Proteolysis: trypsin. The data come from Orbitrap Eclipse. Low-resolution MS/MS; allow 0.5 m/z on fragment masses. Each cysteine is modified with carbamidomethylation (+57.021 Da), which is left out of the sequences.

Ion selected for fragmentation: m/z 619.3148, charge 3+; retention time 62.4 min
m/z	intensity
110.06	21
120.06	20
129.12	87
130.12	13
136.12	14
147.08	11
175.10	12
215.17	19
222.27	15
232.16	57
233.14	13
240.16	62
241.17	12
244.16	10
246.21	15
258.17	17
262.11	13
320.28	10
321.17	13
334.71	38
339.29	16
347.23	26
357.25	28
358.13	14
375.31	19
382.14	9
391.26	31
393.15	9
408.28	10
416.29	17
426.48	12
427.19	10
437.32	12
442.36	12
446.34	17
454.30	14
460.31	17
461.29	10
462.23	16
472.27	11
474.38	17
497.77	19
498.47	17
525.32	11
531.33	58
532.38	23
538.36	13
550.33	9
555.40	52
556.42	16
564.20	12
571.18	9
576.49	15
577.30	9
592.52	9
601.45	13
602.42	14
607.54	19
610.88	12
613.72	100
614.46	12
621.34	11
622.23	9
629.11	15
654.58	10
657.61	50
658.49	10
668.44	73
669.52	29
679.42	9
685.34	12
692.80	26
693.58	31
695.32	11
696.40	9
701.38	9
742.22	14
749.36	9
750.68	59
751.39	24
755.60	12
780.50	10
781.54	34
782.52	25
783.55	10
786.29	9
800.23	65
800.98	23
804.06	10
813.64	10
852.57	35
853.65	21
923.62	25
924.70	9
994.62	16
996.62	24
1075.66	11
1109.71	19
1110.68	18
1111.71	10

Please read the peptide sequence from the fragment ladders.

Precursor record: m/z 619.3148 | charge 3+ | neutral mass 1854.923 Da.

y ions, from the C-terminus, starting at water plus a proton (19.018):
y1 175.10: +156.08 = R
y2 232.16: +57.06 = G
y3 347.23: +115.07 = D
y4 460.31: +113.08 = L/I
y5 531.33: +71.02 = A
y6 668.44: +137.11 = H
y7 781.54: +113.10 = L/I
y8 852.57: +71.03 = A
y9 923.62: +71.05 = A
y10 994.62: +71.00 = A
y11 1109.71: +115.09 = D
From the last y ion to the intact peptide (MH+): 746.22 = a gap, left open

The b series is read from the N-terminus and starts from a proton (1.007):
b2 258.17: +257.16 = tentatively A + W, or C(+57.02) + P, or E + K/Q, or R + T, order unknown
b3 357.25: +99.08 = V
b4 472.27: +115.02 = D
b? 1075.66: +603.39 = a gap, left open

Between the cleavages of b 472.27 and y 1109.71, by the precursor mass: 274.96 = tentatively C(+57.02) + D, or F + K/Q, or K/Q + M(+15.99), order unknown

These steps get as far as (257.16 Da)VD(274.96 Da)DAAALHALDGR, leaving the gaps open. Mass does not tell L from I, so L stands for either.

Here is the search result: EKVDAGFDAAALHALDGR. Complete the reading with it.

- EK: calculated 257.138, observed 257.16
- AGF: calculated 275.127, observed 274.96
Calculated mass 1854.922 Da; observed 1854.923 Da.

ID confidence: 99%
Assigned peaks:
precursor-H2O^3+: 613.72
y6: 668.44
y16^2+: 800.23
b2-H2O: 240.16
y15^2+: 750.68
y5: 531.33
y2: 232.16
y11^2+: 555.40
y13^2+: 657.61
y6^2+: 334.71
y8: 852.57
y7: 781.54
y7^2+: 391.26
y6 13C: 669.52
b3: 357.25
y3: 347.23
y9: 923.62
y5 13C: 532.38
y8 13C: 853.65
imm(H): 110.06
imm(F): 120.06
y10^2+: 497.77
y11: 1109.71
y2-NH3: 215.17
y4: 460.31
b2: 258.17
b3-H2O: 339.29
y10: 994.62
y12^2+: 629.11
b4-H2O: 454.30
b11^2+: 538.36
y1: 175.10
b15^2+: 755.60
b5-H2O: 525.32
b4: 472.27
b11: 1075.66
y9 13C: 924.70